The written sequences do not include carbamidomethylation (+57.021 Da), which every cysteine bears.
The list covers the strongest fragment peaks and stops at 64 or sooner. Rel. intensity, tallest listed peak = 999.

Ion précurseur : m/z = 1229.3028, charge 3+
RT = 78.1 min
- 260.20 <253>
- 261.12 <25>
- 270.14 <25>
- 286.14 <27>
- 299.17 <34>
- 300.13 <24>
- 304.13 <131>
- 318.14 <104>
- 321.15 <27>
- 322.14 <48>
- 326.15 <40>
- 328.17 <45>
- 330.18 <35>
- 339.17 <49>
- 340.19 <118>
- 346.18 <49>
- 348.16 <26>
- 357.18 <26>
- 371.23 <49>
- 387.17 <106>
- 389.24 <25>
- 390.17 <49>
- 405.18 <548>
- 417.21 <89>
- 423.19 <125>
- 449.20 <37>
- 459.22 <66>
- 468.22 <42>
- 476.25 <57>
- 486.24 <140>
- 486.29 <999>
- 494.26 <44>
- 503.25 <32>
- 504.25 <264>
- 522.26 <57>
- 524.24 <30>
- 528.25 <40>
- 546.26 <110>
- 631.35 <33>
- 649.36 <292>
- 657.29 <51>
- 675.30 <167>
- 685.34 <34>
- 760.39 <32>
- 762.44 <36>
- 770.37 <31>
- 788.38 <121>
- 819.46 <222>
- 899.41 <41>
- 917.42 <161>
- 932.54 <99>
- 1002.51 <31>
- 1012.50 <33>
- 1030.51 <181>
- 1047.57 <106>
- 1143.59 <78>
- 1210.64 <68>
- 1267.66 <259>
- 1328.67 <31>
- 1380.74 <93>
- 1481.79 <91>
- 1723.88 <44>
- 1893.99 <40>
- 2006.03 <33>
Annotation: 260.20 -> y2 | 261.12 -> internal YP | 286.14 -> internal DIG | 299.17 -> internal IQG | 304.13 -> b3-H2O | 322.14 -> b3 | 328.17 -> internal PTF-H2O | 340.19 -> internal PEI | 346.18 -> internal PTF | 348.16 -> internal FAE | 371.23 -> y3-H2O | 389.24 -> y3 | 390.17 -> internal YPE | 405.18 -> b4-H2O | 417.21 -> internal PTFA | 423.19 -> b4 | 449.20 -> internal TFAE | 486.29 -> y4 | 494.26 -> a5 | 503.25 -> internal LYPE | 504.25 -> b5-H2O | 522.26 -> b5 | 546.26 -> internal PTFAE | 631.35 -> y5-H2O | 649.36 -> y5 | 675.30 -> internal PTFAEE | 762.44 -> y6 | 819.46 -> y7 | 932.54 -> y8 | 1047.57 -> y9 | 1210.64 -> y10 | 1267.66 -> y11 | 1380.74 -> y12 | 1481.79 -> y13 | 1723.88 -> y15 | 1893.99 -> y17
Likeliest peptide: SSFTVPTFAEEIELIQGLNQTLGYDIGLYPEIK 99%
PTMs: none | Molecular formula: C170H261N37O54 | Share of listed intensity explained: 74% | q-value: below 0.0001 | Protein match: glycerophosphodiester phosphodiesterase (glpQ, B6EMY9) | Location: 134-166

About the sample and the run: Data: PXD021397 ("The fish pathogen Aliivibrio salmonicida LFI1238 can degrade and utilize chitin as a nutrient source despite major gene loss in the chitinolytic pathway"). In terms of species, the sample is from Aliivibrio salmonicida LFI1238. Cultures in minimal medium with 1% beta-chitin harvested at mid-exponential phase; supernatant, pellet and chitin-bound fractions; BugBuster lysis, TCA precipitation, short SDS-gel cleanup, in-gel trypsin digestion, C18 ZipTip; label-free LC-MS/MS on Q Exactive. Digested with trypsin. Spectra were acquired by HCD fragmentation; the instrument was Q Exactive.